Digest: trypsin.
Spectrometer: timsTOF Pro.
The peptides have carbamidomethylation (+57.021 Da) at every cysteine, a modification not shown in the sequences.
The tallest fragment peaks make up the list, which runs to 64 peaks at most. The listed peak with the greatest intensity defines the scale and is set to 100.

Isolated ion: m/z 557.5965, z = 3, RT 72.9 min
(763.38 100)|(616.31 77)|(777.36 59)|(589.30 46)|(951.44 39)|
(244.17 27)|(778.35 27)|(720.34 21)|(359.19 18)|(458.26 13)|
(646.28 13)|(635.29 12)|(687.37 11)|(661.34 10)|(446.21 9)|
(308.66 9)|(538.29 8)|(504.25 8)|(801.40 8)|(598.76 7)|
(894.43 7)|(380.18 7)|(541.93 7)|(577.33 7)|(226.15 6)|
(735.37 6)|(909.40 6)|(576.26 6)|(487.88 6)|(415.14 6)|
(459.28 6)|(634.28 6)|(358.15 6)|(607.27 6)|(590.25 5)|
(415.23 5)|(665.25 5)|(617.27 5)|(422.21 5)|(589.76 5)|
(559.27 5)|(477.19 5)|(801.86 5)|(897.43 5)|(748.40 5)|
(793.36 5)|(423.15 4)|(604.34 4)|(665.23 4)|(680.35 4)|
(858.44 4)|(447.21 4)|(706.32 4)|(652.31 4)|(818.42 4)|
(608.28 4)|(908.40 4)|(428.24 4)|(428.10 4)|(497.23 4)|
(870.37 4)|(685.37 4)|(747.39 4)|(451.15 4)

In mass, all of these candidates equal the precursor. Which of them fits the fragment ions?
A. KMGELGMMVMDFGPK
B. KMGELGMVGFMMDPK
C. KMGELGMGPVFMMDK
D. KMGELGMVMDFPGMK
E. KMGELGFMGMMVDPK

KMGELGFMGMMVDPK, option E.

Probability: 0.99
Matched peaks: 244.17 = y2, 308.66 = b6²⁺, 359.19 = y3, 380.18 = y7-H2O²⁺, 446.21 = b4, 451.15 = int MGMM, 458.26 = y4, 589.30 = y5, 598.76 = b11-NH3²⁺, 607.27 = b11²⁺, 616.31 = b6, 706.32 = y13²⁺, 720.34 = y6, 763.38 = b7, 777.36 = y7, 894.43 = b8, 908.40 = y8, 951.44 = b9